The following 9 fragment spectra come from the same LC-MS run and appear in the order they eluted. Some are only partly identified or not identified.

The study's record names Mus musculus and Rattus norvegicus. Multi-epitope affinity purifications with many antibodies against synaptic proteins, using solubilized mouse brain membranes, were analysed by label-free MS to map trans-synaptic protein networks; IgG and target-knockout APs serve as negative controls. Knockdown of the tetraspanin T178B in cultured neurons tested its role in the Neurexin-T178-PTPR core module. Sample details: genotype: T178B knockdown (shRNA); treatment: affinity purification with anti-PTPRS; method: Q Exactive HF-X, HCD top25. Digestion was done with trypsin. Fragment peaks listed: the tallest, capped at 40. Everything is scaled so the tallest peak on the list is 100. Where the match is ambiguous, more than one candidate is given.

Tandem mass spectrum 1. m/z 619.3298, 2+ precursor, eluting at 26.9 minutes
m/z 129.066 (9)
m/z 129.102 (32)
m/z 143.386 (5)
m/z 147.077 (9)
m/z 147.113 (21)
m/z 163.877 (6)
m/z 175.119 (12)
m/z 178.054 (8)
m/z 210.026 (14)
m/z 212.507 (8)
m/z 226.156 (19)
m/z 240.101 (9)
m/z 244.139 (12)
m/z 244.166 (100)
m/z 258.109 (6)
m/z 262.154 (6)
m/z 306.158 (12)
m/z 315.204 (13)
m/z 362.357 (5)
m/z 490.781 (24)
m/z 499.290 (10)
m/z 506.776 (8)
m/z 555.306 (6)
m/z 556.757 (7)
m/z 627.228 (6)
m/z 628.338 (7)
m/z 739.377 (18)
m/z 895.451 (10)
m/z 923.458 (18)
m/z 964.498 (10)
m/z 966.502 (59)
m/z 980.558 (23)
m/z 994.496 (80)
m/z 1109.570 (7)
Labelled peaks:
147.11 y1 +K
244.17 y2 +P
315.20 y3 +A
499.29 y5 +PS
628.34 y6 +E
980.56 y9 +PVR
490.78 y9++
258.11 b2 +[Formyl]-TQ
739.38 b6
923.46 b8 +PS
994.50 b9 +A
129.10 y1-H2O
226.16 y2-H2O
306.16 y6-NH3++
240.10 b2-H2O
966.50 a9
ID: [Formyl]-TQPVREPSAPK [0.90]

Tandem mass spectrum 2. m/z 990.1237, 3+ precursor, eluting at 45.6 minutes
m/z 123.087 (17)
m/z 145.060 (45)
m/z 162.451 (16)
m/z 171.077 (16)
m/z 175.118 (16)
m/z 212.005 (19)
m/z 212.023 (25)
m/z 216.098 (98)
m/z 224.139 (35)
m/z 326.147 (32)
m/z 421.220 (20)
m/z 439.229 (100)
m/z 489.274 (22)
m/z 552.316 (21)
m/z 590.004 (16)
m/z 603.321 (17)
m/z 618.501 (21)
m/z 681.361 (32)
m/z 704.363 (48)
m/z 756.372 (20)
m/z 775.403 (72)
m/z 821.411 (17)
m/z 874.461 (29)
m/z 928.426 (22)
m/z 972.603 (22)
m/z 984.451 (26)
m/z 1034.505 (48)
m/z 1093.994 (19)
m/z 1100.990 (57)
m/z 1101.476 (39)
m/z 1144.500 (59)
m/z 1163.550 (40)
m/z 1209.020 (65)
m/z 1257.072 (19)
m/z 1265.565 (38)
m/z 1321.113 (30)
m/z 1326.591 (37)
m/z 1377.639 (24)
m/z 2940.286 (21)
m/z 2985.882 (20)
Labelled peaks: no assignments
ID: unidentified

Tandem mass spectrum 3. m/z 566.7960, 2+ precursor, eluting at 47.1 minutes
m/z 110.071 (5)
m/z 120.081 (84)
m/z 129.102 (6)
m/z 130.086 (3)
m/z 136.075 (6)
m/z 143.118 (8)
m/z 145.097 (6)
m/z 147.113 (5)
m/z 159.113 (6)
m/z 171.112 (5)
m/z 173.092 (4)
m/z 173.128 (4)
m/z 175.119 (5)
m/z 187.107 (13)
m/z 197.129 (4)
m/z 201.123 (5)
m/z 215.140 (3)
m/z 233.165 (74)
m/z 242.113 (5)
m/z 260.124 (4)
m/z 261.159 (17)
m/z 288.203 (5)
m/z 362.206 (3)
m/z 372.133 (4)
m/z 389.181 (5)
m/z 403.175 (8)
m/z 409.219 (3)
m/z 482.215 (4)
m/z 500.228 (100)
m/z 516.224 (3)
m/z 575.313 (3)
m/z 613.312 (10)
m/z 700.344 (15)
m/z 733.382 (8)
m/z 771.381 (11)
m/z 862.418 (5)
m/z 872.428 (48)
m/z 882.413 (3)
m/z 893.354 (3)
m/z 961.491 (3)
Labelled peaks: no assignments
ID: unknown

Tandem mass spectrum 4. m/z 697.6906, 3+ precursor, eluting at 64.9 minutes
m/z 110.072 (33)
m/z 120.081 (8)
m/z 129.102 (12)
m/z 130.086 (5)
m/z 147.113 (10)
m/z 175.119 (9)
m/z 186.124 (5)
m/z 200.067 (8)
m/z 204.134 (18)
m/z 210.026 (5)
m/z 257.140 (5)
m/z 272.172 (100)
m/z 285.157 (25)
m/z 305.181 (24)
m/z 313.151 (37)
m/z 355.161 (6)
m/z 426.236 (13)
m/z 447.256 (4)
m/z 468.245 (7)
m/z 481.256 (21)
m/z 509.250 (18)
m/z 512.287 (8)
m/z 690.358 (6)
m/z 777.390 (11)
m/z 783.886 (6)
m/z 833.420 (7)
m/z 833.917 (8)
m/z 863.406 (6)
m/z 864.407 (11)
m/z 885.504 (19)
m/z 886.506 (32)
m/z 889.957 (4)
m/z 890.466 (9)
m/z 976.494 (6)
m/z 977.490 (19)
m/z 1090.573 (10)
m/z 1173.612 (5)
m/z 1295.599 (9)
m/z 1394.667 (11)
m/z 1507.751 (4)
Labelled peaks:
175.12 y1 +R
272.17 y2 +P
783.89 y14++
833.42 y15++ +V
889.96 y16++ +L
200.07 b2 +[Formyl]-GN
313.15 b3 +L
426.24 b4 +L
864.41 y7-H2O
977.49 y8-H2O
1090.57 y9-H2O
285.16 a3
110.07 immonium H
833.92 y15++ M+1
ID: [Formyl]-GNLLVNAESGLLSHDRDPR [0.40]

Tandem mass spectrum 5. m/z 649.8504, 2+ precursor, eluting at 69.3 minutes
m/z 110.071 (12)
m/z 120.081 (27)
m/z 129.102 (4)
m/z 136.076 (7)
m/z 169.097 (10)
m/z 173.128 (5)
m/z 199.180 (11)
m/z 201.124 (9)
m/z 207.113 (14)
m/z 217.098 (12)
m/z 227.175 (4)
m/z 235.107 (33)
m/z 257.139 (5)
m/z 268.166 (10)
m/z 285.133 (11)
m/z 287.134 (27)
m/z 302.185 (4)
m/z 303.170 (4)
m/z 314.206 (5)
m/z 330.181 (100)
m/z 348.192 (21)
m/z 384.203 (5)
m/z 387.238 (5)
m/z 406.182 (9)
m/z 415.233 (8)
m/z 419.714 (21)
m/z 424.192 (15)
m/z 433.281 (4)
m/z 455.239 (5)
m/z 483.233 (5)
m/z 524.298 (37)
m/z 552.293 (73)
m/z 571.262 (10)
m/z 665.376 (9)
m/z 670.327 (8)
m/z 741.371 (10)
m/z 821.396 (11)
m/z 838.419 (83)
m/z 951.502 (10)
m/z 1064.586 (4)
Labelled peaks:
287.13 y3 +PGN
424.19 y4 +H
571.26 y5 +F
670.33 y6 +V
741.37 y7 +A
838.42 y8 +P
419.71 y8++
951.50 y9 +L
1064.59 y10 +I
235.11 b2 +FS
348.19 b3 +I
406.18 y4-H2O
821.40 y8-NH3
217.10 b2-H2O
330.18 b3-H2O
207.11 a2
169.10 int PA
173.13 int SI-CO
199.18 int IL-CO
201.12 int SI
227.18 int IL
257.14 int FH-CO
268.17 int PAV
285.13 int FH
314.21 int SIL
384.20 int VFH
415.23 int PAVF
455.24 int AVFH
552.29 int PAVFH
110.07 immonium H
120.08 immonium F
ID: FSILPAVFHPGN [0.99]

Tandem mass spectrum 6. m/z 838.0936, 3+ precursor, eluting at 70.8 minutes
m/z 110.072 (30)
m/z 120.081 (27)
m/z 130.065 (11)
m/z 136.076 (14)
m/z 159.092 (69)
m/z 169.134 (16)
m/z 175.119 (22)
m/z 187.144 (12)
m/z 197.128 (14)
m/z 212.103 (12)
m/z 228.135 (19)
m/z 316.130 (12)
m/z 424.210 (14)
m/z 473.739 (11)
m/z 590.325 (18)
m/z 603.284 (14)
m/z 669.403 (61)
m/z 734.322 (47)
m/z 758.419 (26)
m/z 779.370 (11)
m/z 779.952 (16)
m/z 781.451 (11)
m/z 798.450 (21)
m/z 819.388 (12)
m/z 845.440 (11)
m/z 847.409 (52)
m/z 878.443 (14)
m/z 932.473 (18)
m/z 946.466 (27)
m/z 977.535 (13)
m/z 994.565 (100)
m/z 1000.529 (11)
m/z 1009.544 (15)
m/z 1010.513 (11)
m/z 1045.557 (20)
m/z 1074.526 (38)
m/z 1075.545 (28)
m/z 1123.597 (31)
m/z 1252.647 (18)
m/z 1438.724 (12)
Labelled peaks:
175.12 y1 +R
669.40 y6
798.45 y7 +E
994.57 y9 +PV
1123.60 y10 +E
1252.65 y11 +E
1438.72 y12 +W
603.28 b6
734.32 b7 +M
847.41 b8 +I
946.47 b9 +V
1074.53 b10 +Q
977.54 y9-NH3
197.13 b2-CH4SO
212.10 int PN
228.14 int VQ
316.13 int WE
159.09 immonium W
ID: M[Oxidation]LSAT[Dehydrated]TMIVQWEEPVEPNGLIR [0.30] or M[Oxidation]LSATT[Dehydrated]MIVQWEEPVEPNGLIR [0.30] or M[Oxidation]LS[Dehydrated]ATTMIVQWEEPVEPNGLIR [0.25]
Positional isomers that this scan does not fully resolve.

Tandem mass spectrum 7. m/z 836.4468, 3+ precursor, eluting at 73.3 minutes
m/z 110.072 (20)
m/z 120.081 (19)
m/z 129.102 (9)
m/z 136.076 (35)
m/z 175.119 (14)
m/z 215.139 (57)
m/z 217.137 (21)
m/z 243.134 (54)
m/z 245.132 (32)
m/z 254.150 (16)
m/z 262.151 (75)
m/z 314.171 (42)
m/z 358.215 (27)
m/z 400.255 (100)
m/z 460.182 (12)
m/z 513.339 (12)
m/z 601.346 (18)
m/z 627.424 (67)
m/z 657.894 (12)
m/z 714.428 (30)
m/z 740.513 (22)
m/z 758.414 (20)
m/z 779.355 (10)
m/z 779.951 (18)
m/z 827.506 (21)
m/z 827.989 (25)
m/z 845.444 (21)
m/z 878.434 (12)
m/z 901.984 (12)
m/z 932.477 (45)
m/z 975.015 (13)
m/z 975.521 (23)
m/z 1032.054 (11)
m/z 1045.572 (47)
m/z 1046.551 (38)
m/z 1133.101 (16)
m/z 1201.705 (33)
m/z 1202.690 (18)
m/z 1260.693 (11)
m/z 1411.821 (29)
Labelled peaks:
400.26 y4
513.34 y5 +L
1260.69 y11
975.02 y17++
243.13 b2 +LE
314.17 b3 +A
129.10 y1-H2O
215.14 a2
254.15 int PGV
120.08 immonium F
136.08 immonium Y
975.52 y17++ M+1
ID: LEAMLFAIDEINKDNYLLPGVK picked at isotope +1 [0.35] or LEAMLFAIDEINKDN[Deamidated]YLLPGVK [0.15] or LEAMLFAIDEIN[Deamidated]KDNYLLPGVK [0.15]

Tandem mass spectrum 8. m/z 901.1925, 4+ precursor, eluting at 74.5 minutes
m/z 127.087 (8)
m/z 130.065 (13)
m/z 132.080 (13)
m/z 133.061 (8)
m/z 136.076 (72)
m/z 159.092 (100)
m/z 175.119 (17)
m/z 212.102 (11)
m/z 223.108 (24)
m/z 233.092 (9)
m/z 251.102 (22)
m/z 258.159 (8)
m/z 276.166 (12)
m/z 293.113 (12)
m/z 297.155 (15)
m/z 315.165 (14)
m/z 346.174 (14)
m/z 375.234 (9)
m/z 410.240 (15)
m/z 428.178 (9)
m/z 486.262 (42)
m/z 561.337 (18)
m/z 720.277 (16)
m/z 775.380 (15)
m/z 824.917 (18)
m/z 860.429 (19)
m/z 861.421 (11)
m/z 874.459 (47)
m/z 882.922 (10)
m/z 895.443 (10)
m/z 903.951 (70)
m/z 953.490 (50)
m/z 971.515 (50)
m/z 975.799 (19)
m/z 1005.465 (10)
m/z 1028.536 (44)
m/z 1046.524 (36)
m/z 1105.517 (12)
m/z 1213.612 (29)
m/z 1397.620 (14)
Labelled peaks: no assignments
ID: no confident match

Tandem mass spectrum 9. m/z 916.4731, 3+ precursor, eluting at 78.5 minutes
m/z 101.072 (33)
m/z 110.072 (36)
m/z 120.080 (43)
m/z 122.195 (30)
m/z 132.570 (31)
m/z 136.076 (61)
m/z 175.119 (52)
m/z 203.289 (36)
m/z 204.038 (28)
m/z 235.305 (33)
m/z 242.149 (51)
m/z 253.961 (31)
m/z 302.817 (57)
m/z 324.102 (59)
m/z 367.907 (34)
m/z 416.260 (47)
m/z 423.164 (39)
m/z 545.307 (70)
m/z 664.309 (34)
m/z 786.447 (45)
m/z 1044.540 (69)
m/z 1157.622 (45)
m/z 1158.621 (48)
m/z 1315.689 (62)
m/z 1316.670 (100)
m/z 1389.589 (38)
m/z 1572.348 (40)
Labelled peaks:
175.12 y1 +R
416.26 y3 +QI
545.31 y4 +Q[Deamidated]
786.45 y6 +QL
1044.54 y8 +EE
1157.62 y9 +L
1315.69 y11 +SA
324.10 b2 +YC[Carbamidomethyl]
423.16 b3 +V
664.31 b5 +QL
242.15 int QL
101.07 immonium Q
136.08 immonium Y
1158.62 y9 M+1
ID: YC[Carbamidomethyl]VQLSQIQAQISALEEQLQ[Deamidated]QIR [0.85] or YC[Carbamidomethyl]VQLSQIQAQISALEEQLQQ[Deamidated]IR [0.05]
Positional isomers that this scan does not fully resolve.